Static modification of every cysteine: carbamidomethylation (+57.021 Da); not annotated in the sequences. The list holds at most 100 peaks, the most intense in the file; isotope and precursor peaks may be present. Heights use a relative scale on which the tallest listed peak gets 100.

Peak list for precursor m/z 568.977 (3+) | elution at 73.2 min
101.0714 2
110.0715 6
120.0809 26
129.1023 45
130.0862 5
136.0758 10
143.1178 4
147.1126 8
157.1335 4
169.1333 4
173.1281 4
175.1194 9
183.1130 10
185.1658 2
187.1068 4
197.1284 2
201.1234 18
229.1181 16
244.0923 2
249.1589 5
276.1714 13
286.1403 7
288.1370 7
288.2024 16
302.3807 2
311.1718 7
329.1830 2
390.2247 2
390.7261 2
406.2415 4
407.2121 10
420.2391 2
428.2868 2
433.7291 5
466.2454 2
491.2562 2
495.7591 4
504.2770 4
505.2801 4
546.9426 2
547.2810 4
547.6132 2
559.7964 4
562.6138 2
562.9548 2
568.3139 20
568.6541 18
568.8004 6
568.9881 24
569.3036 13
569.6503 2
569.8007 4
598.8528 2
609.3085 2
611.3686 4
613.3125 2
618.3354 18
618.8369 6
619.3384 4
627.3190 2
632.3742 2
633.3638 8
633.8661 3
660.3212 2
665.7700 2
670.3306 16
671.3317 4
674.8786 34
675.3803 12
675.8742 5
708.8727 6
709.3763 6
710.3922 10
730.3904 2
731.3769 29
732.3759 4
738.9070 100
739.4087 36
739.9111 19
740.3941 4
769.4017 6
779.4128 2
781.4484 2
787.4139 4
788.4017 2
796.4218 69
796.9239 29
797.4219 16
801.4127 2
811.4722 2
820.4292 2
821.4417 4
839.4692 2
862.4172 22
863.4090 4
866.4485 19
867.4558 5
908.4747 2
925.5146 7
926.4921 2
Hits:
1. LDGAINRVPVGFYQR, probability 99%
Explained intensity: 56%
Protein: Phosphorylase b kinase regulatory subunit alpha, liver isoform (PHKA2, P46019)
Position in protein: 1073-1087
Residues the ladder does not order: N6-R7, Y13-Q14
Peaks accounted for:
738.9070: y13 2+
796.4218: y14 2+
739.4087: y13 2+ M+1
674.8786: y11 2+
796.9239: y14 2+ M+1
120.0809: immonium F
739.9111: y13 2+ M+2
866.4485: y7
618.3354: y10 2+
201.1234: a2
670.3306: y5
797.4219: y14 2+ M+2
229.1181: b2
675.3803: y11 2+ M+1
136.0758: immonium Y
710.3922: y12 2+
175.1194: y1
286.1403: b3
618.8369: y10 2+ M+1
769.4017: y6
433.7291: y7 2+
867.4558: y7 M+1
740.3941: b7
671.3317: y5 M+1
787.4139: y14-H2O 2+
619.3384: y10 2+ M+2
169.1333: internal VP-CO
101.0714: immonium Q
839.4692: b8
730.3904: y13-NH3 2+
420.2391: b8 2+
244.0923: internal DGA
613.3125: y4
466.2454: y3
197.1284: internal VP

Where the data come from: This one is from Homo sapiens. Conditions of this sample: material: cultured breast cancer cells. Digestion of the proteins employed trypsin. The data were collected using HCD fragmentation.